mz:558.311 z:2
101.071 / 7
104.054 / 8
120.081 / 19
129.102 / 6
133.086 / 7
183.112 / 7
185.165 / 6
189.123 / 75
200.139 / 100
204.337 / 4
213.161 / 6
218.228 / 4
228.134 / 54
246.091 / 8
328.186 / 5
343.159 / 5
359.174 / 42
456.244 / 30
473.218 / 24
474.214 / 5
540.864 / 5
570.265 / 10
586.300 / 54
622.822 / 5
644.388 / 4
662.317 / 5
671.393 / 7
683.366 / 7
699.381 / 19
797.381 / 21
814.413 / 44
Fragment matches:
104.05 imm M
185.17 int IV-CO
189.12 y2
200.14 a2
213.16 int IV
228.13 b2
246.09 int MN
328.19 int DIV
359.17 b3
456.24 int NLID
473.22 b4
586.30 b5
671.39 a6
699.38 b6
797.38 b7-NH3
814.41 b7
Peptide: NIMNLIDIVA, probability 0.35; or NIMNIIDLVA, probability 0.30; or NIMNIIDIVA, probability 0.30
I/L variants: identical fragment masses.
Precursor neutral mass: 1114.607 Da

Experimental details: The sample was prepared from Mus musculus. The protease used was trypsin. What were the spectra measured on? Q Exactive.